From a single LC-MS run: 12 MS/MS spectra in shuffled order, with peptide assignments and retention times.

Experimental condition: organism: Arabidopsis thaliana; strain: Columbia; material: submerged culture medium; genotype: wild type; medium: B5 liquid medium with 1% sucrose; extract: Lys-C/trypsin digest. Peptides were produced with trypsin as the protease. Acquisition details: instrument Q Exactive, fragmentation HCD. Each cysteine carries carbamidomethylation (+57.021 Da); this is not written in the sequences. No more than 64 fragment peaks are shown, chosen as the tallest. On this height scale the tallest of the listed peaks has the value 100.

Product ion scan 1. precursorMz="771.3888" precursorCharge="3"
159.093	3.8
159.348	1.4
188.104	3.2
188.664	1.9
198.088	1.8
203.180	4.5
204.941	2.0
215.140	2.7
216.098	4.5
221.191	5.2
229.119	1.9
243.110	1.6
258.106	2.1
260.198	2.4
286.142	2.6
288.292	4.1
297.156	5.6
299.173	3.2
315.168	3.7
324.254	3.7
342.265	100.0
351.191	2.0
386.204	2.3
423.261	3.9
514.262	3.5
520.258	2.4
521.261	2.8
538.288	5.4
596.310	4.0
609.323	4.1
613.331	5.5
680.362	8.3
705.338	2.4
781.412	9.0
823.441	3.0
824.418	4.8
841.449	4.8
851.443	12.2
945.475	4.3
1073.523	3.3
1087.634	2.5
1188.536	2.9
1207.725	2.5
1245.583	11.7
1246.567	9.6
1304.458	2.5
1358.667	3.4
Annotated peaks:
mz,ion
188.104,a2
198.088,b2-H2O
216.098,b2
260.198,y2
286.142,int(LGD)
297.156,b3-H2O
299.173,int(VAQ)
315.168,b3
386.204,b4
423.261,y3
514.262,b5
521.261,y4-NH3
538.288,y4
596.310,b6-NH3
609.323,y5
613.331,b6
680.362,y6
781.412,y7
823.441,b8-H2O
824.418,b8-NH3
841.449,b8
1073.523,y9
1188.536,y10
1245.583,y11
1358.667,y12
Shortlist: {"NTVAQVVEILGDEYTAADYLK": "90%"}
Recorded at 82.8 min

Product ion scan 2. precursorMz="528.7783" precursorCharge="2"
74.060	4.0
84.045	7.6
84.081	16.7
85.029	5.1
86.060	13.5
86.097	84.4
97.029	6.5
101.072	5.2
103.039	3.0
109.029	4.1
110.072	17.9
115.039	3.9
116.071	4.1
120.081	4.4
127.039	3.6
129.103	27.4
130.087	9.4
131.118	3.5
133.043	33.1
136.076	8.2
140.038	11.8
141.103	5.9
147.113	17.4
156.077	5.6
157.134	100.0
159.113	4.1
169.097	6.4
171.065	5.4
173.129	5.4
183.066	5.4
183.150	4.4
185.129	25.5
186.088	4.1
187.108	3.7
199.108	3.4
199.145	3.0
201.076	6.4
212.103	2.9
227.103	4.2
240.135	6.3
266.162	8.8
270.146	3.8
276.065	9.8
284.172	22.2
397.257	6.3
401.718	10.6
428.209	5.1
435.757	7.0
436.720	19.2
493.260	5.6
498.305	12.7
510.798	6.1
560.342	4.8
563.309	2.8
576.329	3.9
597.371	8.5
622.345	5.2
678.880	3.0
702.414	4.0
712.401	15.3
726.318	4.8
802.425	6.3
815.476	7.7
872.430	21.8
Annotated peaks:
mz,ion
74.060,imm T
84.081,imm K-NH3
86.097,imm L/I
110.072,imm H
129.103,y1-H2O
130.087,y1-NH3
133.043,imm C(cam)
147.113,y1
157.134,a2
185.129,b2
266.162,y2-H2O
276.065,int(CD)
284.172,y2
397.257,y3
428.209,y7-NH3++
436.720,y7++
493.260,y8++
498.305,y4
597.371,y5
712.401,y6
872.430,y7
Shortlist: {"ALCDVTLHK": "99%"}
Recorded at 23.3 min

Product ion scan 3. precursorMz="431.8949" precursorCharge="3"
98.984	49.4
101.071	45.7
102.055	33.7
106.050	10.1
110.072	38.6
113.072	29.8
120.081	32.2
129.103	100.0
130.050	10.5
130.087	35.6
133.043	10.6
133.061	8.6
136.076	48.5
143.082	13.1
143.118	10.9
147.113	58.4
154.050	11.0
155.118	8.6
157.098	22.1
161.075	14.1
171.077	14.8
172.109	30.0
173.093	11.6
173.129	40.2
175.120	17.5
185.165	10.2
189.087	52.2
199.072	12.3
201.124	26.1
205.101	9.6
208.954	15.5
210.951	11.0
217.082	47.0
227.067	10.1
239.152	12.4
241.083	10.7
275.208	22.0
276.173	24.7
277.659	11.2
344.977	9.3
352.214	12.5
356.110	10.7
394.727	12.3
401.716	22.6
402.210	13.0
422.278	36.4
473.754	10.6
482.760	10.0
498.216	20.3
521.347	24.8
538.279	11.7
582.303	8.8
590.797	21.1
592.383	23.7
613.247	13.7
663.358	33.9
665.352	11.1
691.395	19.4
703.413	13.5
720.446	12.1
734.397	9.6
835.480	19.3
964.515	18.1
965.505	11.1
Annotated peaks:
mz,ion
101.071,imm Q
102.055,imm E
120.081,imm F
129.103,y1-H2O
130.087,y1-NH3
147.113,y1
173.129,a2
201.124,b2
275.208,y2
352.214,y6-NH3++
422.278,y3
473.754,y8-H2O++
482.760,y8++
521.347,y4
538.279,y9-H2O++
590.797,y10++
592.383,y5
703.413,y6-NH3
720.446,y6
964.515,y8
Shortlist: {"LSEEDQAVFKK": "99%"}
Recorded at 22.9 min

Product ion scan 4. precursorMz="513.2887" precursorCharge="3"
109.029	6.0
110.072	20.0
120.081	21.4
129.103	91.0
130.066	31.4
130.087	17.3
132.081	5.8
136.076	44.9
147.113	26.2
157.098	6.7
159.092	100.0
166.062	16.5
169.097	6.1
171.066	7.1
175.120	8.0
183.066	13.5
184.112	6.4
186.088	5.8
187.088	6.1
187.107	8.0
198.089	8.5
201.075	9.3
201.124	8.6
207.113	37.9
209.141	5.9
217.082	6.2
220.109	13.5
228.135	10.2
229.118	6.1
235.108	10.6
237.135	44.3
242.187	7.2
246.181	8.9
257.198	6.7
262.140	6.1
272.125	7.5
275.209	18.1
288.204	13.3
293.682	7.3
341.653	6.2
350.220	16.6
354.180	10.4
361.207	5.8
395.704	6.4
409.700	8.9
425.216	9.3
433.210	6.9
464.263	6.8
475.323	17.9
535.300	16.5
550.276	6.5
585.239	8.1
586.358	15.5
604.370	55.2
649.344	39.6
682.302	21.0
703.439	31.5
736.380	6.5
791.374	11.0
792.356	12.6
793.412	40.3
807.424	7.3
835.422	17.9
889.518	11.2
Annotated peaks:
mz,ion
110.072,imm H
129.103,y1-H2O
130.087,y1-NH3
147.113,y1
159.092,imm W
186.088,int(NA)
201.124,int(SI)
209.141,a2
217.082,int(ES)
228.135,int(IN)
229.118,int(VE)
237.135,b2
242.187,int(IK)
257.198,y2-H2O
275.209,y2
293.682,y5-H2O++
350.220,b3
409.700,b7-NH3++
464.263,b4
475.323,y4
535.300,b5
586.358,y5-H2O
604.370,y5
649.344,b6
703.439,y6
807.424,a7
835.422,b7
889.518,y7
Shortlist: {"VHINANWVESIKK": "99%"}
Recorded at 35.5 min

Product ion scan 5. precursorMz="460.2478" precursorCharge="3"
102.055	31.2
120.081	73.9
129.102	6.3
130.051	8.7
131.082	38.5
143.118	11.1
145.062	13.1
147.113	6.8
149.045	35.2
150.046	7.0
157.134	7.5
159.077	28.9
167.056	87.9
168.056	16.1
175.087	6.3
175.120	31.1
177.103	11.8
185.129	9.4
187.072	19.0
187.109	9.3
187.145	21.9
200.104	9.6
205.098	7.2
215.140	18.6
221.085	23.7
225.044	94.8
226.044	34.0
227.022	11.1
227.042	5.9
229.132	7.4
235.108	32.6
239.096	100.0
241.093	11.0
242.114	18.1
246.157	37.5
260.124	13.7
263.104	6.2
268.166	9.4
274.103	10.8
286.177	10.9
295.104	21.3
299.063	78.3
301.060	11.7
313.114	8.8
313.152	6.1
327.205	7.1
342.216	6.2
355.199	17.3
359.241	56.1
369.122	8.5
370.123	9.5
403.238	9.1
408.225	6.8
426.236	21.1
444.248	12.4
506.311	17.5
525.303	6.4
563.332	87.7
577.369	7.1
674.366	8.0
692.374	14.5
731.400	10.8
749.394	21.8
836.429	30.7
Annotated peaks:
mz,ion
102.055,imm E
120.081,imm F
131.082,a2
159.077,b2
175.120,y1
229.132,y2-NH3
242.114,b3-H2O
246.157,y2
260.124,b3
268.166,int(ATL-H2O)
274.103,int(SGE)
286.177,int(ATL)
342.216,y3-NH3
355.199,b4-H2O
359.241,y3
426.236,b5-H2O
444.248,b5
506.311,y4
525.303,b6-H2O
563.332,y5
674.366,y6-H2O
692.374,y6
749.394,y7
836.429,y8
Shortlist: {"SATLAVSGEGFLAR": "99%"}
Recorded at 45.8 min

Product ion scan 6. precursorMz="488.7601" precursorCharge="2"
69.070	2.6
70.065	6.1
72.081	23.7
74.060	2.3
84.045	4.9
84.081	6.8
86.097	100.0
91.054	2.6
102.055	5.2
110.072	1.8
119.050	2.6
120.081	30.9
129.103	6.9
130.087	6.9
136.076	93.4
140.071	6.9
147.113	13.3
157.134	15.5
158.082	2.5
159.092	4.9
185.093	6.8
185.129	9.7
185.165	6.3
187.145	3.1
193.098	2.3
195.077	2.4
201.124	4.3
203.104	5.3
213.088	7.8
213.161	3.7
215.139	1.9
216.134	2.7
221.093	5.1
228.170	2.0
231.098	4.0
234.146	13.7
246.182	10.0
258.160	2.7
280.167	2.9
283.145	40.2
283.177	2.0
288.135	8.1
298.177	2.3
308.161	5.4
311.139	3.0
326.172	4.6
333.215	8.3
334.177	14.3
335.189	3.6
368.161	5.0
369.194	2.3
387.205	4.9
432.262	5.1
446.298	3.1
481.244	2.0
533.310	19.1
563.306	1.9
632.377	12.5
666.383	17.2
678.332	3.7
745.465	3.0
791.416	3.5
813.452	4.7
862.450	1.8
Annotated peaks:
mz,ion
72.081,imm V
84.081,imm K-NH3
86.097,imm L/I
120.081,imm F
129.103,y1-H2O
130.087,y1-NH3
136.076,imm Y
147.113,y1
185.165,int(LV-CO)
193.098,int(GY-CO)
213.161,int(LV)
215.139,y4-NH3++
216.134,y2-H2O
221.093,int(GY)
234.146,y2
283.145,a2
311.139,b2
333.215,y3
334.177,int(GYL)
368.161,b3
446.298,y4
481.244,int(FGYL)
666.383,y6
813.452,y7
Shortlist: {"YFGYLVSK": "99%"}
Likely interfering peptide: ETIVTWVK (2+, m/z 488.28): b2 231.098, y2 246.182, y3 432.262, y4 533.310, y5 632.377, y6 745.465
Recorded at 37.2 min

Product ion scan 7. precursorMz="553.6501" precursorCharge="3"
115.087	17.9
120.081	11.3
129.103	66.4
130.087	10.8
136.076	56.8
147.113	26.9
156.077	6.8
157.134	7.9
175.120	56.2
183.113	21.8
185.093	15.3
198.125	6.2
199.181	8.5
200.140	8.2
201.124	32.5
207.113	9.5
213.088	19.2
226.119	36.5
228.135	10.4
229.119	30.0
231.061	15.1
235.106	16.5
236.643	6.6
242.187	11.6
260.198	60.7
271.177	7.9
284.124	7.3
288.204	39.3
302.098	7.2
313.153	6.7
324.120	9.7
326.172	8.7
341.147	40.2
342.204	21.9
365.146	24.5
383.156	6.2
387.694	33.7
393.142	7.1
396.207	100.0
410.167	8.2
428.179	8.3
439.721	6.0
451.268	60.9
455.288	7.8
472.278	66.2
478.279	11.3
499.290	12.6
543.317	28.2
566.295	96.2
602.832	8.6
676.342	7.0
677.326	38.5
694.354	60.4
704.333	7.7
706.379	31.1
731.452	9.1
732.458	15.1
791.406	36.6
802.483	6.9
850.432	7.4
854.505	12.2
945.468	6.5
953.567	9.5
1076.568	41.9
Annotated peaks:
mz,ion
129.103,y1-H2O
130.087,y1-NH3
136.076,imm Y
147.113,y1
201.124,a2
229.119,b2
236.643,y4++
242.187,y2-H2O
260.198,y2
284.124,int(APD)
326.172,int(PDI)
342.204,b3
455.288,b4
472.278,y4
543.317,y5
602.832,y11++
706.379,y6
854.505,b8
953.567,b9
1076.568,y10
Shortlist: {"LDLIKPSSVYAPDIK": "99%"}
Recorded at 50.3 min

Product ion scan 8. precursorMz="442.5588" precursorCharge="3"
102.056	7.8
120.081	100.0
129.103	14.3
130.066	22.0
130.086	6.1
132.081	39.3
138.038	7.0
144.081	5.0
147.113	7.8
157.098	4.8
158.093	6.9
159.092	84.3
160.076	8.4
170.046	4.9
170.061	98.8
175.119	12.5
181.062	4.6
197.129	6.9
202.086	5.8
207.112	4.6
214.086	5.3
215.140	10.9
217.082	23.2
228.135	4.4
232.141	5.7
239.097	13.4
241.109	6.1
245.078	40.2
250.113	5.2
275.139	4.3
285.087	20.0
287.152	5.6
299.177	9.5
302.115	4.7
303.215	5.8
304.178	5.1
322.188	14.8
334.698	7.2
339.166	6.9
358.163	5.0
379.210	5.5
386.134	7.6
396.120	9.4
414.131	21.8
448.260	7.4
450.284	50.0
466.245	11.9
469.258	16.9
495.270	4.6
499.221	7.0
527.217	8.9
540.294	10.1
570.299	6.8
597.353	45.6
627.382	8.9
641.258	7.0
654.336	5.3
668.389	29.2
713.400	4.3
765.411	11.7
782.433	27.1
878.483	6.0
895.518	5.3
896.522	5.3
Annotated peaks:
mz,ion
102.056,imm E
120.081,imm F
129.103,y1-H2O
130.086,y1-NH3
147.113,y1
159.092,imm W
217.082,int(DE-CO)
228.135,int(LN)
245.078,int(DE)
299.177,y4++
302.115,b2
303.215,y2
304.178,int(FR)
334.698,y5++
358.163,int(DEL)
448.260,y7++
450.284,y3
570.299,y9++
597.353,y4
641.258,b5-NH3
668.389,y5
765.411,y6-NH3
782.433,y6
878.483,y7-NH3
895.518,y7
896.522,y7 iso1
Shortlist: {"WDELNAFFRK": "99%"}
Recorded at 56.4 min

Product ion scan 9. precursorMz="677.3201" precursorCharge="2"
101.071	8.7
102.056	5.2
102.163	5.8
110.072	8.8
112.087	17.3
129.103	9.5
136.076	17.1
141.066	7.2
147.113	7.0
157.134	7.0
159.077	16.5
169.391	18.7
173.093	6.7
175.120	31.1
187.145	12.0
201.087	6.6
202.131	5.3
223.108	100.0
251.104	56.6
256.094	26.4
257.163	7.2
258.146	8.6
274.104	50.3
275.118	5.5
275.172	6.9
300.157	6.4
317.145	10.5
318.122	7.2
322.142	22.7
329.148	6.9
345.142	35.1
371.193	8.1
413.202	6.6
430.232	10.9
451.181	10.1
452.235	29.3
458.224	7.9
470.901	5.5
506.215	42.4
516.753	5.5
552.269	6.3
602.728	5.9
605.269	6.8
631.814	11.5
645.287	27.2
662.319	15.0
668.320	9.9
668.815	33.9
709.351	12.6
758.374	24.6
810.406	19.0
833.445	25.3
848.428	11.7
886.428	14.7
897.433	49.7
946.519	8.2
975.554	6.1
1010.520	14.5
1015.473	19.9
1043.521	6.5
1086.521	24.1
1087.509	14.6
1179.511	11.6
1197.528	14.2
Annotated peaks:
mz,ion
101.071,imm Q
102.056,imm E
112.087,imm R-NH3
136.076,imm Y
173.093,int(AE-CO)
175.120,y1
201.087,int(AE)
223.108,a2
251.104,b2
318.122,y2-NH3
322.142,b3
329.148,int(AEQ)
371.193,int(EQL)
451.181,b4
452.235,y7++
506.215,y4
516.753,y8++
552.269,y9++
645.287,y5-NH3
662.319,y5
668.320,prec-H2O++
668.815,prec-NH3++
758.374,y6-NH3
848.428,b7
886.428,y7-NH3
1015.473,y8-NH3
1086.521,y9-NH3
1179.511,b10
Shortlist: {"SYAEQLRGNCR": "99%"}
Recorded at 18.5 min

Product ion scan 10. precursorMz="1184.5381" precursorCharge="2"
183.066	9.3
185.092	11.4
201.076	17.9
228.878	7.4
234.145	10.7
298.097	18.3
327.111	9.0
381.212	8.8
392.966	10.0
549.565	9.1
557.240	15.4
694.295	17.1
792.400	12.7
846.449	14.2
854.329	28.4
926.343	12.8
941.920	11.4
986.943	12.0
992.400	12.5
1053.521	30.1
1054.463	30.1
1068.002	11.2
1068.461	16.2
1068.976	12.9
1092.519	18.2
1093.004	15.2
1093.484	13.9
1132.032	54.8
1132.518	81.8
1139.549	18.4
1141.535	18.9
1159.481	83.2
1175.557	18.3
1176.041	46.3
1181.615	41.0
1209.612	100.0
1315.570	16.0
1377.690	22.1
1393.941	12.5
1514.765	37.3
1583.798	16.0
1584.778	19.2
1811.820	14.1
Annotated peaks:
mz,ion
185.092,b2
234.145,y2
298.097,int(HC)
381.212,b4
557.240,y4
694.295,y5
854.329,y6
1053.521,b10
1092.519,y19++
1132.032,b20++
1132.518,y20-NH3++
1159.481,y9
1175.557,prec-H2O++
1176.041,prec-NH3++
1181.615,a12
1209.612,b12
1315.570,y11
1377.690,b14
1514.765,b15
1811.820,b17
Shortlist: {"SPPVCAGRVEGVPAHCHCYKS": "99%"}
Recorded at 20.4 min

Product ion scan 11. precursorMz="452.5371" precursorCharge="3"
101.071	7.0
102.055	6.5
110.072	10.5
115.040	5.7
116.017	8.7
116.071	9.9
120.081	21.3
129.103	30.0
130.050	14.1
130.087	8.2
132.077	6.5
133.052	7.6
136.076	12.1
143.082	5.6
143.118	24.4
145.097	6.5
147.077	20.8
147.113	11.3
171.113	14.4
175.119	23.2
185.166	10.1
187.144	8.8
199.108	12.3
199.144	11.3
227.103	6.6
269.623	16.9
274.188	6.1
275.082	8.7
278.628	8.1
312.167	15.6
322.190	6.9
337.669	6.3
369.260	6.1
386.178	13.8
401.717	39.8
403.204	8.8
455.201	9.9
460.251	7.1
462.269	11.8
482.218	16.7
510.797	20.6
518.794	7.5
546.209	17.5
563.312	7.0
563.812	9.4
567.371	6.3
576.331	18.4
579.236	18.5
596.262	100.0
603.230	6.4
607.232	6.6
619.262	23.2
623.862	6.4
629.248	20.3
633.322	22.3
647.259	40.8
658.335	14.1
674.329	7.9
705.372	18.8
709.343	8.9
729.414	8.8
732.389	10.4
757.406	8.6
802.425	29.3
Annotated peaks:
mz,ion
120.081,imm F
175.119,y1
275.082,int(GGC)
322.190,y2
386.178,b4
482.218,y3
546.209,b5
579.236,y4-NH3
596.262,y4
619.262,a6
629.248,b6-H2O
647.259,b6
709.343,y5
Shortlist: {"DRGGCTINCFR": "99%"}
Recorded at 23.2 min

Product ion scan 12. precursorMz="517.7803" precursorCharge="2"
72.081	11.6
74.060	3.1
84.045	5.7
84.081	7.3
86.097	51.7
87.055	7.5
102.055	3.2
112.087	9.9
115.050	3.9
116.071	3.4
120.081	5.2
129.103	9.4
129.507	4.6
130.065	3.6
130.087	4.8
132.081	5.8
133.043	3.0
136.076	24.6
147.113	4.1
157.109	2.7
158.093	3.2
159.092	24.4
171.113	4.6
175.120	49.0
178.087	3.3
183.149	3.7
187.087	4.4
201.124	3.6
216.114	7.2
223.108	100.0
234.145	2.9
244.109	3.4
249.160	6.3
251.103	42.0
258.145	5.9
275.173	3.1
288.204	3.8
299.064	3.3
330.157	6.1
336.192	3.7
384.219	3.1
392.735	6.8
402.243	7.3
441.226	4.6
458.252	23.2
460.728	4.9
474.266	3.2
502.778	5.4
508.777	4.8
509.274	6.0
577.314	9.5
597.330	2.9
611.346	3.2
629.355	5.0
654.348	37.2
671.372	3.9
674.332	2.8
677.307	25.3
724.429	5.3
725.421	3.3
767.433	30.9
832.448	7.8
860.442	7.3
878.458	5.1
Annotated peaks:
mz,ion
86.097,imm L/I
112.087,imm R-NH3
136.076,imm Y
157.109,y1-H2O
158.093,y1-NH3
159.092,imm W
171.113,int(LG)
175.120,y1
223.108,a2
251.103,b2
336.192,y5++
384.219,y6-NH3++
392.735,y6++
441.226,y3-NH3
458.252,y3
474.266,y7++
508.777,prec-H2O++
509.274,prec-NH3++
577.314,b5
597.330,y4-NH3
654.348,y5-NH3
671.372,y5
767.433,y6-NH3
832.448,a7
860.442,b7
Shortlist: {"SYLGRPWR": "99%"}
Recorded at 26.7 min